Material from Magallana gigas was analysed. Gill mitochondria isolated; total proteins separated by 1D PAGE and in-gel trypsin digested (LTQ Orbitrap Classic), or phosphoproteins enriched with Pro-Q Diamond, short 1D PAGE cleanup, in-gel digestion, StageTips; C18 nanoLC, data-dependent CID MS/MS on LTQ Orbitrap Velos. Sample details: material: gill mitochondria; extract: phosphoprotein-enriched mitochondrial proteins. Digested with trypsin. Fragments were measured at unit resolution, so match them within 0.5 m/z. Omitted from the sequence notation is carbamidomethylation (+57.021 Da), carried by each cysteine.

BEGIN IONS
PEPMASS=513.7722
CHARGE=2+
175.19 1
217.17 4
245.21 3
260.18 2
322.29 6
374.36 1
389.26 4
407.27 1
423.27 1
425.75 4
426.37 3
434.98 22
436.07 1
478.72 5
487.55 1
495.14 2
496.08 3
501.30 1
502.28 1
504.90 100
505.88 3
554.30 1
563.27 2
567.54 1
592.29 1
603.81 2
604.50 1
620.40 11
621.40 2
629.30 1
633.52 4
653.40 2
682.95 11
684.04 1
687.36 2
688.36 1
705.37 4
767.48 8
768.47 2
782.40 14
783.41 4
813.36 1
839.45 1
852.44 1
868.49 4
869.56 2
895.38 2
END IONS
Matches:
1. SATFGQLFR - 99%
PTMs: none
Precursor error: +0.4 ppm
Explained intensity: 68%
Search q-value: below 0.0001
Observed mass: 1025.530 Da
Residues the ladder does not order: S1-A2, Q6-L7
Matched peaks:
504.90,precursor-H2O²⁺
434.98,y7²⁺
620.40,y5
767.48,y6
322.29,y2
868.49,y7
425.75,y7-H2O²⁺
389.26,b4-H2O
705.37,b7
768.47,y6 isotope
621.40,y5 isotope
260.18,b3
563.27,y4
869.56,y7 isotope
175.19,y1